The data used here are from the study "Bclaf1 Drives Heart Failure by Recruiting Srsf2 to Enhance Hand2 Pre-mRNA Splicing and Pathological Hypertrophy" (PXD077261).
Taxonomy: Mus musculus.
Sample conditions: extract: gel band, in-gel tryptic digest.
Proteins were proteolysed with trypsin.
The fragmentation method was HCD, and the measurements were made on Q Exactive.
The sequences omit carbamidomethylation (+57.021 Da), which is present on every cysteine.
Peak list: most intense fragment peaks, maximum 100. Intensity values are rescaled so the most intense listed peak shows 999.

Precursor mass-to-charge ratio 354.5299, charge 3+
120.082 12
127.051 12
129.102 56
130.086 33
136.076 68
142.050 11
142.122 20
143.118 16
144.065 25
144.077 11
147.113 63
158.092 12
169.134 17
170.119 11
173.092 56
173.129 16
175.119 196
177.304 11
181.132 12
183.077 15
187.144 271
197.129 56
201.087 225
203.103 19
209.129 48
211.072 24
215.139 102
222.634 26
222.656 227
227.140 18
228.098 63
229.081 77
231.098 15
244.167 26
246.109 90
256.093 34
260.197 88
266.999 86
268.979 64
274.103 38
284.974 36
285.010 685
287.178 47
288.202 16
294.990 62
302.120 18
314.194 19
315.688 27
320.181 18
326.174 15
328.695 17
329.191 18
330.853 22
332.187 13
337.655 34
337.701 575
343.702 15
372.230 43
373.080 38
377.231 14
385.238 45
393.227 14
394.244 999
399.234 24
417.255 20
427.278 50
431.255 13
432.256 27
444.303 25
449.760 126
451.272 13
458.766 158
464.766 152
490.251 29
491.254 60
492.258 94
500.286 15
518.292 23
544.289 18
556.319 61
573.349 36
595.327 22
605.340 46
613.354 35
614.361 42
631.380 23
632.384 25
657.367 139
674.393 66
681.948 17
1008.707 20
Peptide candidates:
1. (ac)-MTLTERLR: 99%
Modifications: acetylation on the N-terminus
Elemental formula: C44H80N14O14S
Theoretical neutral mass: 1060.5699 Da
Precursor error: -1.9 ppm
Bond coverage: 6 of 7
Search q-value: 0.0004
Source protein: Sterol regulatory element-binding protein cleavage-activating protein (Scap, Q6GQT6)
Protein's organism: Mus musculus
Observed mass: 1060.568 Da
Annotation:
| m/z | ion |
|---|---|
| 175.12 | y1 |
| 288.20 | y2 |
| 444.30 | y3 |
| 222.66 | y3^2 |
| 573.35 | y4 |
| 287.18 | y4^2 |
| 674.39 | y5 |
| 337.70 | y5^2 |
| 394.24 | y6^2 |
| 158.09 | y1-17 |
| 427.28 | y3-17 |
| 556.32 | y4-17 |
| 657.37 | y5-17 |
| 328.70 | y5-18^2 |
| 329.19 | y5-17^2 |
| 385.24 | y6-18^2 |
| 399.23 | internal ERL |
| 500.29 | internal LTER |